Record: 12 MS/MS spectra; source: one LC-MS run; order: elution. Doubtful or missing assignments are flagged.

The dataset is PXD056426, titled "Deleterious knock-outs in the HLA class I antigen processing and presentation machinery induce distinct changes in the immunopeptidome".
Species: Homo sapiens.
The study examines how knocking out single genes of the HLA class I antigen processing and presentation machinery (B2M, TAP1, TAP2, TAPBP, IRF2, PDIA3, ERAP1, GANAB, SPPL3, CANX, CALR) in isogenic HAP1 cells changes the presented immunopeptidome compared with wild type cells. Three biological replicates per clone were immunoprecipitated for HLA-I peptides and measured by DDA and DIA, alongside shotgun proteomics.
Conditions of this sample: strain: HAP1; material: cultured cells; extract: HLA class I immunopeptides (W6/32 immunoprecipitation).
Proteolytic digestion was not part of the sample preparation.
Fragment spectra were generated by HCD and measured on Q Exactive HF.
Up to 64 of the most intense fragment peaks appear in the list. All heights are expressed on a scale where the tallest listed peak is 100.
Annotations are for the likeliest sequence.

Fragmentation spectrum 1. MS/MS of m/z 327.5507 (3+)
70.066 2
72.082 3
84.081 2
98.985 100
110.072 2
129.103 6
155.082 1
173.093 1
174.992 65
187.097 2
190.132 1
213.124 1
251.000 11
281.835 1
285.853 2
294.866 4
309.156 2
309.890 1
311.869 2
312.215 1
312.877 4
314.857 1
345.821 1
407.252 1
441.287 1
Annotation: 72.08 (imm. V), 84.08 (imm. K-NH3), 110.07 (imm. H), 407.25 (b3)
Putative peptide: RLHKVKTV (uncertain)

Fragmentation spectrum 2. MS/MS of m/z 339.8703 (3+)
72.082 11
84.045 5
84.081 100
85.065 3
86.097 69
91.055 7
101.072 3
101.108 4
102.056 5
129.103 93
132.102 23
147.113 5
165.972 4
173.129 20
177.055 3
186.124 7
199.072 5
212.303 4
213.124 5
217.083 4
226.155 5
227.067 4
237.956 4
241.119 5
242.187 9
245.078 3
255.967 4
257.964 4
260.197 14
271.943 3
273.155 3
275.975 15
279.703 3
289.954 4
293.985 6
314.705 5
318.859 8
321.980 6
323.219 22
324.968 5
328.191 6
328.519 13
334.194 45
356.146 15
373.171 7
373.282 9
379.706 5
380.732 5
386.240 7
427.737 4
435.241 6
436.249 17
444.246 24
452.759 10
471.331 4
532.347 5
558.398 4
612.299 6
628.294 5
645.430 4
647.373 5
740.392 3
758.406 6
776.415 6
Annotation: 84.05 (imm. E-H2O), 84.08 (imm. K-NH3), 86.10 (imm. L/I), 101.11 (a1), 102.06 (imm. E), 132.10 (y1), 241.12 (b2-NH3), 242.19 (y2-H2O), 260.20 (y2), 273.16 (SGK internal), 279.70 (y5++), 314.71 (y6-NH3++), 323.22 (y6++), 334.19 (prec-NH3+++), 356.15 (b3-NH3), 373.17 (b3), 373.28 (y3), 379.71 (b7++), 380.73 (y7++), 386.24 (SGKI internal), 435.24 (b8-NH3++), 436.25 (y8-H2O++), 558.40 (y5), 628.29 (b6-NH3), 645.43 (y6), 740.39 (b7-H2O), 758.41 (b7)
Putative peptide: KEDSGKIKL (secure)
Formula: C44H80N12O15 | Taxon: Homo sapiens | Order taken from the database: K1-E2, G5-K6

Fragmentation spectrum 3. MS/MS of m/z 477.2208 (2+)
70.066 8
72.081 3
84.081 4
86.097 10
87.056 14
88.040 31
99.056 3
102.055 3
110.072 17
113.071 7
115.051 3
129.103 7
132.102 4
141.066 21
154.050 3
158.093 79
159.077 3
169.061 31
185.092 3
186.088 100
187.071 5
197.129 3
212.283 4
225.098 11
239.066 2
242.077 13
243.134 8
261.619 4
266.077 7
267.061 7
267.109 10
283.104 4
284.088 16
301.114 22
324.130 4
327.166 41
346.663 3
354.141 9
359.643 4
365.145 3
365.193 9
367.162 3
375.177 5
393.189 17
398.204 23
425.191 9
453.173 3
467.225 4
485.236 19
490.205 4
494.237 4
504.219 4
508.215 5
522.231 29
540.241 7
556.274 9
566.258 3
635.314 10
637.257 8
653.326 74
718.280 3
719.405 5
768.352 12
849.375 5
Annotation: 70.07 (imm. P), 86.10 (imm. L/I), 87.06 (a1), 88.04 (imm. D), 102.06 (imm. E), 110.07 (imm. H), 132.10 (y1), 141.07 (AS-H2O internal), 158.09 (a2), 159.08 (AS internal), 169.06 (b2-NH3), 186.09 (b2), 187.07 (AD internal), 225.10 (SH internal), 243.13 (y2-H2O), 267.11 (HE internal), 283.10 (b3-H2O), 284.09 (b3-NH3), 301.11 (b3), 327.17 (y6++), 354.14 (SHE internal), 393.19 (PASH internal), 398.20 (y3), 467.23 (y4-H2O), 485.24 (y4), 522.23 (PASHE internal), 556.27 (y5), 635.31 (y6-H2O), 653.33 (y6), 768.35 (y7)
Putative peptide: NADPASHEI (secure)
Formula: C39H60N12O16 | Taxon: Homo sapiens | Order taken from the database: N1-A2, H7-E8

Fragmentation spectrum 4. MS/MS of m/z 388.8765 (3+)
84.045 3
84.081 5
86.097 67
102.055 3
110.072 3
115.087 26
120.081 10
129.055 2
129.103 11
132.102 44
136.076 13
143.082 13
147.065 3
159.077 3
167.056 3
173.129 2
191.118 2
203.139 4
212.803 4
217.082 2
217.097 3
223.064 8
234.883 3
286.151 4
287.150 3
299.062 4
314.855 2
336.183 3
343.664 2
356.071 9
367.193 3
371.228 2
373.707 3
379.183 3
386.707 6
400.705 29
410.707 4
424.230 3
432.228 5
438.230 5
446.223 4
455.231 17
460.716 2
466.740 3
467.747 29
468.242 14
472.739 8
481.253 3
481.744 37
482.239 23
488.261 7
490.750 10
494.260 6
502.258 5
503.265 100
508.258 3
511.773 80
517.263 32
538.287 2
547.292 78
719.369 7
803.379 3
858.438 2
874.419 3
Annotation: 84.05 (imm. E-H2O), 86.10 (imm. L/I), 102.06 (imm. E), 115.09 (a2), 120.08 (imm. F), 132.10 (y1), 143.08 (b2), 159.08 (SA internal), 203.14 (y2), 217.08 (ES internal), 286.15 (RE internal), 373.71 (b7++), 438.23 (b8++), 472.74 (b9-H2O++), 481.74 (b9++), 503.27 (y9-NH3++), 508.26 (b10-H2O++), 511.77 (y9++), 517.26 (b10++), 538.29 (y10-H2O++), 547.29 (y10++), 719.37 (y7)
Putative peptide: AAFRSGRESAL (secure)
Formula: C49H81N17O16 | Taxon: Homo sapiens | Order taken from the database: F3-R4, S5-R7

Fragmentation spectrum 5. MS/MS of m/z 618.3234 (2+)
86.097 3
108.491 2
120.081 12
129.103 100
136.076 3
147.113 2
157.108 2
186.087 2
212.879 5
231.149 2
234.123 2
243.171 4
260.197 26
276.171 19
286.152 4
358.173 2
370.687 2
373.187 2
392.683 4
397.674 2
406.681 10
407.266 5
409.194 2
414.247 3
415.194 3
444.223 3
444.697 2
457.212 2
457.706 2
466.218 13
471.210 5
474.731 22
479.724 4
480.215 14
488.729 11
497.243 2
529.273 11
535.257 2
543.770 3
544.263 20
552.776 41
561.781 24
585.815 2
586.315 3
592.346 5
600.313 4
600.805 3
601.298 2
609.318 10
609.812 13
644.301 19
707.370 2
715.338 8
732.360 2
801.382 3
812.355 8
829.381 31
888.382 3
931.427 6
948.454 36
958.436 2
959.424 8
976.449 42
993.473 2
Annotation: 86.10 (imm. L/I), 120.08 (imm. F), 186.09 (AN internal), 243.17 (y2-NH3), 260.20 (y2), 276.17 (FK internal), 286.15 (b2), 358.17 (b6++), 406.68 (b7-NH3++), 407.27 (y3), 414.25 (b3), 415.19 (b7++), 479.72 (b8-H2O++), 480.22 (b8-NH3++), 488.73 (b8++), 529.27 (b4), 543.77 (b9-H2O++), 544.26 (b9-NH3++), 552.78 (b9++), 592.35 (y5), 609.32 (prec-H2O++), 609.81 (prec-NH3++), 644.30 (b5), 707.37 (y6), 715.34 (b6), 801.38 (a7), 812.36 (b7-NH3), 829.38 (b7), 948.45 (a8), 958.44 (b8-H2O), 959.42 (b8-NH3), 976.45 (b8)
Putative peptide: REKDDANFKL (secure)
Formula: C53H86N16O18 | Order taken from the database: R1-E2

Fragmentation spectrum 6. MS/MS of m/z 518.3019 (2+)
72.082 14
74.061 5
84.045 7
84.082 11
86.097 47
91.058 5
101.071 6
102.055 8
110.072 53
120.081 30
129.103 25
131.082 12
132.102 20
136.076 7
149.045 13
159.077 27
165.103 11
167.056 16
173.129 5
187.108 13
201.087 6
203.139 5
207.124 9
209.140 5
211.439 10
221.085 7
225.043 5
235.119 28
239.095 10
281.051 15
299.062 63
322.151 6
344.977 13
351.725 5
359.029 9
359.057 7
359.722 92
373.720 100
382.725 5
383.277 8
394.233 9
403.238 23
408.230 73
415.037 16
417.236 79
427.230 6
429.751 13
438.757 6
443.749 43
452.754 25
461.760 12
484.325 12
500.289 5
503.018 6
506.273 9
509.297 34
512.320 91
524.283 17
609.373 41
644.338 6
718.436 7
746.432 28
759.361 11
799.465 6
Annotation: 84.05 (imm. E-H2O), 86.10 (imm. L/I), 102.06 (imm. E), 110.07 (imm. H), 131.08 (SA-CO internal), 132.10 (y1), 159.08 (SA internal), 203.14 (y2), 207.12 (PH-CO internal), 235.12 (PH internal), 322.15 (PHS internal), 373.72 (b6++), 383.28 (b3), 408.23 (b7-H2O++), 417.24 (b7++), 427.23 (y4), 443.75 (b8-H2O++), 452.75 (b8++), 484.33 (a4), 506.27 (y5-H2O), 509.30 (prec-H2O++), 512.32 (b4), 524.28 (y5), 609.37 (b5), 718.44 (a6), 746.43 (b6)
Putative peptide: RILEPHSAL (secure)
Formula: C46H78N14O13 | Taxon: Homo sapiens | Order taken from the database: R1-L3

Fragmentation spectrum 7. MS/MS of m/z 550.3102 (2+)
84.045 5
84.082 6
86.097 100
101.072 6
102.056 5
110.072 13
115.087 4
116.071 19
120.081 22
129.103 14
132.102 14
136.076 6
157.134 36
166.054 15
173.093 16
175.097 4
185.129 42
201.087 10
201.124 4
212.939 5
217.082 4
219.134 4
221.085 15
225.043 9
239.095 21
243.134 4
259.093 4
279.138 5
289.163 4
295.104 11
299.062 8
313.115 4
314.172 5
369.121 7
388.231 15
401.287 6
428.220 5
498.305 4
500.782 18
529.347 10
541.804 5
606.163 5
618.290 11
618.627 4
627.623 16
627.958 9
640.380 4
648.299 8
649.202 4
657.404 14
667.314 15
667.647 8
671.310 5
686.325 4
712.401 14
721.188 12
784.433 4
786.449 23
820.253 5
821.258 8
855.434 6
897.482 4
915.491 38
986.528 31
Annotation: 84.05 (imm. E-H2O), 86.10 (imm. L/I), 101.07 (imm. Q), 102.06 (imm. E), 132.10 (y1), 157.13 (a2), 173.09 (AE-CO internal), 185.13 (b2), 201.09 (AE internal), 259.09 (EE internal), 314.17 (b3), 401.29 (y3), 428.22 (b7++), 529.35 (y4), 640.38 (y5-NH3), 657.40 (y5), 786.45 (y6), 855.43 (b7), 897.48 (y7-H2O), 915.49 (y7), 986.53 (y8)
Putative peptide: IAEEQQRIL (secure)
Formula: C47H82N14O16 | Taxon: Homo sapiens | Order taken from the database: none

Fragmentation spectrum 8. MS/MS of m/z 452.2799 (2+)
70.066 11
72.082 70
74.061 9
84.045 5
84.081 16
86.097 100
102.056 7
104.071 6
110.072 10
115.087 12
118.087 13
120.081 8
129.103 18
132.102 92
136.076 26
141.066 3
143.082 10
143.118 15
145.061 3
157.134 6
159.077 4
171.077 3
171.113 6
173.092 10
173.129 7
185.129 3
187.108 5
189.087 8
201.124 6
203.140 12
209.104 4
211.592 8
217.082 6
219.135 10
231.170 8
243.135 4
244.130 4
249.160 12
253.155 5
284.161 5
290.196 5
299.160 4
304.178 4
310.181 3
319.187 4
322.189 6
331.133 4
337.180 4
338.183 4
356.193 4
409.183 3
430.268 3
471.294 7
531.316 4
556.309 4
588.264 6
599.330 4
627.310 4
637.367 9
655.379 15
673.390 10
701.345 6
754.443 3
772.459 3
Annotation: 72.08 (imm. V), 74.06 (imm. T), 84.08 (imm. K-NH3), 86.10 (imm. L/I), 115.09 (a2), 132.10 (y1), 143.08 (b2), 173.09 (AT internal), 173.13 (VT-CO internal), 201.12 (VT internal), 231.17 (y2), 244.13 (b3), 430.27 (TKVT internal), 471.29 (b5), 655.38 (b7-H2O), 673.39 (b7), 754.44 (b8-H2O), 772.46 (b8)
Putative peptide: AATKVTTVL (probable)
Formula: C40H74N10O13 | Taxon: Homo sapiens | Order taken from the database: K4-V5

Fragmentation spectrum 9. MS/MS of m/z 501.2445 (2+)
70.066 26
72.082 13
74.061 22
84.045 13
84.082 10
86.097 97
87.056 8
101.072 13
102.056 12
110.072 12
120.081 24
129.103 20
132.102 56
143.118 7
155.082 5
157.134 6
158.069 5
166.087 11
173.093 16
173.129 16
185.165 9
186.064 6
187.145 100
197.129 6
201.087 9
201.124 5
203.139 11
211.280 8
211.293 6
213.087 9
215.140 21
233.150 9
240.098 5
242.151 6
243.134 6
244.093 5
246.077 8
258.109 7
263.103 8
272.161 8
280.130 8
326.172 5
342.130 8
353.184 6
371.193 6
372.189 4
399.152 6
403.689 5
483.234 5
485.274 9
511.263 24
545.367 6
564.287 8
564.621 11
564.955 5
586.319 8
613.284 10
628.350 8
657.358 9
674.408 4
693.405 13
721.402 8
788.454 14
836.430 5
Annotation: 70.07 (imm. P), 74.06 (imm. T), 84.05 (imm. E-H2O), 86.10 (imm. L/I), 101.07 (a1), 102.06 (imm. E), 132.10 (y1), 215.14 (y2-H2O), 233.15 (y2), 240.10 (b2-H2O), 258.11 (b2), 272.16 (y3-H2O), 326.17 (LPD internal), 342.13 (PDE internal), 353.18 (b3-H2O), 371.19 (b3), 399.15 (PDEG internal), 613.28 (y6-H2O)
Putative peptide: QELPDEGTL (probable)
Formula: C42H68N10O18 | Taxon: Homo sapiens | Order taken from the database: Q1-E2, P4-G7

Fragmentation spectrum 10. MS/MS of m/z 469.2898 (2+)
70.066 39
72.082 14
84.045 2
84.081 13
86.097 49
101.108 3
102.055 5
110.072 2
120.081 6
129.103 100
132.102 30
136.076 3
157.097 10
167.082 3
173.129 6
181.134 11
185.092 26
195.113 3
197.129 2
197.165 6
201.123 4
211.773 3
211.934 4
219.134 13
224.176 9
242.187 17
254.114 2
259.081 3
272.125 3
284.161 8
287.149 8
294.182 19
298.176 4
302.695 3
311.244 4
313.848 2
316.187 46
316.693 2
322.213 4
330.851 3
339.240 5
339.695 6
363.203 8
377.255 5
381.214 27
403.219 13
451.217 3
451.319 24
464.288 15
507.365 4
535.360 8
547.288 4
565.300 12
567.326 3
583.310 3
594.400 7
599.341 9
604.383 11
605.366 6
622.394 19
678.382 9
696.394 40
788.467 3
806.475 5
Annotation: 70.07 (imm. P), 72.08 (imm. V), 84.08 (imm. K-NH3), 86.10 (imm. L/I), 101.11 (a1), 132.10 (y1), 157.10 (SP-CO internal), 167.08 (SP-H2O internal), 185.09 (SP internal), 195.11 (PP internal), 197.13 (PV internal), 201.12 (y2-H2O), 219.13 (y2), 224.18 (b2-H2O), 242.19 (b2), 254.11 (SPS-H2O internal), 272.13 (SPS internal), 284.16 (PVS internal), 294.18 (PPV internal), 298.18 (y3-H2O), 302.70 (b6-H2O++), 311.24 (a3), 316.19 (y3), 322.21 (b3-NH3), 339.24 (b3), 381.21 (PPVS internal), 403.22 (y4), 507.37 (a5), 535.36 (b5), 565.30 (PPVSPS internal), 594.40 (a6), 599.34 (y6), 604.38 (b6-H2O), 605.37 (b6-NH3), 622.39 (b6), 678.38 (y7-H2O), 696.39 (y7), 788.47 (b8-H2O), 806.48 (b8)
Putative peptide: KIPPVSPSI (secure)
Formula: C44H76N10O12 | Taxon: Homo sapiens | Order taken from the database: K1-I2, P4-V5

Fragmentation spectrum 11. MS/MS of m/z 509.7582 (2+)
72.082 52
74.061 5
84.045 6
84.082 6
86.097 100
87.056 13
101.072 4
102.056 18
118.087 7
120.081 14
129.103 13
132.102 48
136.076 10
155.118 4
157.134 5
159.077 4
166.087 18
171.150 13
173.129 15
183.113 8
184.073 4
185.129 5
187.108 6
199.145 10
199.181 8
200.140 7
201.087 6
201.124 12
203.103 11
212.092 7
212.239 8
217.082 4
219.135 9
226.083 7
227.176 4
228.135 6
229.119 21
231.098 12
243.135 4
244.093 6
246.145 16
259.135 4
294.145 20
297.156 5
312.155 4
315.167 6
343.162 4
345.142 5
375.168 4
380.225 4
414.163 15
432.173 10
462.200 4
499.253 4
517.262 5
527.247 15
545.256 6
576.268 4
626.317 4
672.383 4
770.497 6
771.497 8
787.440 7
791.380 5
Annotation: 72.08 (imm. V), 74.06 (a1), 84.05 (imm. E-H2O), 86.10 (imm. L/I), 87.06 (imm. N), 102.06 (imm. E), 132.10 (y1), 173.13 (SI-CO internal), 183.11 (SI-H2O internal), 201.12 (SI internal), 203.10 (a2), 226.08 (EN-H2O internal), 228.14 (y2-H2O), 229.12 (y2-NH3), 231.10 (b2), 244.09 (EN internal), 246.15 (y2), 297.16 (NSI-H2O internal), 315.17 (NSI internal), 343.16 (VEN internal), 345.14 (b3), 414.16 (b4-H2O), 432.17 (b4), 517.26 (a5), 527.25 (b5-H2O), 545.26 (b5), 626.32 (b6-H2O)
Putative peptide: TENSIVENL (uncertain); or EGGTSILDNL (outside chance)
More than one sequence is compatible with the scan.

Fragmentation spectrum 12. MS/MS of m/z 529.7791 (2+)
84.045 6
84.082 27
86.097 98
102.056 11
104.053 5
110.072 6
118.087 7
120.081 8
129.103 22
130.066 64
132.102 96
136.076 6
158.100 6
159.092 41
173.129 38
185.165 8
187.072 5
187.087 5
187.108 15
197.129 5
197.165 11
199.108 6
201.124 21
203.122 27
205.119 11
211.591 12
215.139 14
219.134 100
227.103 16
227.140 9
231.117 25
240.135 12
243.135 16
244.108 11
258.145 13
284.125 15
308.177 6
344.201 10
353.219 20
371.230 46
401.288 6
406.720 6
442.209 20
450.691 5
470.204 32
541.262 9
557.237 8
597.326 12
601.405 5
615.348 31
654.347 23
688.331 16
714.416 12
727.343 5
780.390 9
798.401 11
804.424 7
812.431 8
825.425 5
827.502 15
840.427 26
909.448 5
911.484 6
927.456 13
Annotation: 84.05 (imm. E-H2O), 84.08 (imm. K-NH3), 86.10 (imm. L/I), 102.06 (imm. E), 132.10 (y1), 159.09 (imm. W), 187.07 (EG internal), 199.11 (PE-CO internal), 201.12 (y2-H2O), 215.14 (EL-CO internal), 219.13 (y2), 227.10 (PE internal), 240.14 (b2-H2O), 243.14 (EL internal), 244.11 (GW internal), 258.15 (b2), 284.13 (PEG internal), 353.22 (b3-H2O), 371.23 (b3), 470.20 (PEGW internal), 557.24 (PEGWS internal), 597.33 (b5), 654.35 (b6), 688.33 (y6), 812.43 (a7), 840.43 (b7), 909.45 (b8-H2O), 927.46 (b8)
Putative peptide: KELPEGWSL (secure)
Formula: C49H75N11O15 | Taxon: Homo sapiens | Order taken from the database: K1-E2, P4-E5